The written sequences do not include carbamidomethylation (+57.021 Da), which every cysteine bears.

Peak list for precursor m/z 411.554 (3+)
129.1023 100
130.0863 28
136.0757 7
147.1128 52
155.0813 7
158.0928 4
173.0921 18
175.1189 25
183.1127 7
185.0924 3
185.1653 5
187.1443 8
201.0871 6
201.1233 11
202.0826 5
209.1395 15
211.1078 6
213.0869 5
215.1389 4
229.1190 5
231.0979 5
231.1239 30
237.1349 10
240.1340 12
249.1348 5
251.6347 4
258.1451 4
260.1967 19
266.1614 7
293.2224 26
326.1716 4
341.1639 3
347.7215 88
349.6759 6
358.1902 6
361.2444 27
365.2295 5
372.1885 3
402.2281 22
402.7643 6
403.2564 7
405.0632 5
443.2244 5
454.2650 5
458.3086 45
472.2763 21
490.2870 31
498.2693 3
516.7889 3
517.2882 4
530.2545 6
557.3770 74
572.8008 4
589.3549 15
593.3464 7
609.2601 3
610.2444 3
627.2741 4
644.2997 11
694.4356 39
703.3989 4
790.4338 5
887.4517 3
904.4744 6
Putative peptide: AEKNSNVETLK
Chance of being right: 0.99
Chemical formula: C51H89N15O20 | Calculated mass: 1231.6408 Da | Bonds covered: 9 of 10 | Protein: DNA repair protein RAD50 (RAD50, Q92878) | Order taken from the database: A1-E2
Ions assigned:
- y(1), 147.1128
- y(2), 260.1967
- y(3), 361.2444
- y(4), 490.2870
- y(5), 589.3549
- y(6), 703.3989
- y(7), 790.4338
- y(8), 904.4744
- y(9)^2, 516.7889
- b(2), 201.0871
- b(4), 443.2244
- b(5), 530.2545
- b(6), 644.2997
- b(7)^2, 372.1885
- y(1)-18, 129.1023
- y(1)-17, 130.0863
- y(4)-18, 472.2763
- y(4)-17^2, 237.1349
- y(8)-17, 887.4517
- y(10)-17^2, 572.8008
- b(6)-17, 627.2741
- a(2), 173.0921
- y(9)^2 iso1, 517.2882

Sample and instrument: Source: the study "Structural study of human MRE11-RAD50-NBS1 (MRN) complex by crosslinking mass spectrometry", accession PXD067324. Biological source: Homo sapiens. Crosslinking mass spectrometry of purified recombinant human MRE11-RAD50-NBS1 (MRN) complex bound to DNA in the presence of ATM, to support cryo-EM structural models of DNA end sensing. One crosslinked gel sample was injected twice with two stepped collision energy settings. Conditions of this sample: material: purified recombinant MRN complex with ATM and DNA; strain: Expi293F (expression host); treatment: BS3 crosslinking with 80 bp dsDNA, ATP and ATM; extract: in-gel trypsin digest. The enzyme used for digestion was trypsin. Note that the instrument was Orbitrap Exploris 480. Peaks come from MaxQuant's processed lists, in which most multiply charged fragments are given as 1+.